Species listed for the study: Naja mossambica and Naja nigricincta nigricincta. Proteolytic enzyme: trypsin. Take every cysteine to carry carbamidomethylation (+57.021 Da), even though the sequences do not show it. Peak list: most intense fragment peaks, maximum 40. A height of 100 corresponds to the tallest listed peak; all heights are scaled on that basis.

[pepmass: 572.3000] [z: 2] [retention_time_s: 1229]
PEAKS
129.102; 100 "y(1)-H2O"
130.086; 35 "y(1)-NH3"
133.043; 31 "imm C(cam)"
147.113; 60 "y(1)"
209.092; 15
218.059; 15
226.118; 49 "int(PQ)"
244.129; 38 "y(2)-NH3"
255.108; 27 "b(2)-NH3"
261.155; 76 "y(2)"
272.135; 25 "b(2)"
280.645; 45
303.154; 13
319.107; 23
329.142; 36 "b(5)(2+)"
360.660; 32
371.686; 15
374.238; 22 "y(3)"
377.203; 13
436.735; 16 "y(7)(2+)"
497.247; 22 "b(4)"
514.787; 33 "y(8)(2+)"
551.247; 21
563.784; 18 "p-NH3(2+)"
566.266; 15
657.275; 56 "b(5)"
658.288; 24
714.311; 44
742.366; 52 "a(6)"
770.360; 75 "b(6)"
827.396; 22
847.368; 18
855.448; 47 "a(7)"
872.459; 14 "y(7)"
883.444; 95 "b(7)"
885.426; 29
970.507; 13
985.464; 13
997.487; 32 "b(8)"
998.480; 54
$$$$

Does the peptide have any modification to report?
Negative.

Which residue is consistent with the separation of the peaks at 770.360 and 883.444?
Gap of 113.084 observed, consistent with residue mass 113.084 for leucine or isoleucine (L/I).

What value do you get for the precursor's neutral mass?
The expression (m/z − 1.00728) × 2 evaluates to 1142.585 Da.

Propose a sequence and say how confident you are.
DRPQCILNK
Probability correct: 0.99

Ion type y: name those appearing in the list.
y1, y2, y3, y7 and y8.